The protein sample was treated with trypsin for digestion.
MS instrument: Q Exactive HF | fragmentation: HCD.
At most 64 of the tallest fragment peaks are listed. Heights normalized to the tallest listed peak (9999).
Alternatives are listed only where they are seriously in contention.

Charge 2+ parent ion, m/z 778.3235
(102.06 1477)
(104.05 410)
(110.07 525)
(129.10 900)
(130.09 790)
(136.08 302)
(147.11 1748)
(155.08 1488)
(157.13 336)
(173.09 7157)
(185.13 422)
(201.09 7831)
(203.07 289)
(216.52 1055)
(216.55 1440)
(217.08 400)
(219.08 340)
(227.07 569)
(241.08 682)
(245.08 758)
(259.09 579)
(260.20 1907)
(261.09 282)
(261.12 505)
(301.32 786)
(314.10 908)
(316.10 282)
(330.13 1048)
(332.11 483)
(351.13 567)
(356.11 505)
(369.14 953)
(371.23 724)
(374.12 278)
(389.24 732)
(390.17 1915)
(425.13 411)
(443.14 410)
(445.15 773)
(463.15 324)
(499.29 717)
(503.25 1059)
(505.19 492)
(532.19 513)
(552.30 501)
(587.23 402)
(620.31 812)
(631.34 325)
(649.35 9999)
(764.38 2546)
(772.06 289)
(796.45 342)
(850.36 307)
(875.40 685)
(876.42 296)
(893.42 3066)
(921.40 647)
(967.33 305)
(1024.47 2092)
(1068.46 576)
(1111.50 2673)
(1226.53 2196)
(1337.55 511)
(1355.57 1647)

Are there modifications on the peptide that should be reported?
No, none to report.

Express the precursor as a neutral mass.
Neutral mass: 1554.632 Da; formula: (m/z − 1.00728) × 2.

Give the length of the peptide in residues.
Number of residues: 13.

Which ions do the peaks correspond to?
147.11 is y1 +K | 260.20 is y2 +L | 389.24 is y3 +E | 552.30 is y4 +Y | 649.35 is y5 +P | 764.38 is y6 +D | 893.42 is y7 +E | 1024.47 is y8 +M | 1111.50 is y9 +S | 1226.53 is y10 +D | 1355.57 is y11 +E | 201.09 is b2 +AE | 330.13 is b3 +E | 532.19 is b5 +DS | 129.10 is y1-H2O | 130.09 is y1-NH3 | 371.23 is y3-H2O | 631.34 is y5-H2O | 1337.55 is y11-H2O | 173.09 is a2 | 203.07 is internal-DS | 217.08 is internal-ED-CO | 219.08 is internal-SM | 227.07 is internal-ED-H2O | 241.08 is internal-EE-H2O | 245.08 is internal-ED | 259.09 is internal-EE | 261.09 is internal-ME | 261.12 is internal-PY | 314.10 is internal-EDS-H2O | 332.11 is internal-EDS | 356.11 is internal-EED-H2O | 374.12 is internal-EED | 390.17 is internal-PYE | 463.15 is internal-EDSM | 503.25 is internal-PYEL | 505.19 is internal-EDPY | 102.06 is imm. E | 104.05 is imm. M | 136.08 is imm. Y

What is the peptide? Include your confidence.
AEEDSMEDPYELK (high)

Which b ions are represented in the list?
b2, b3 and b5.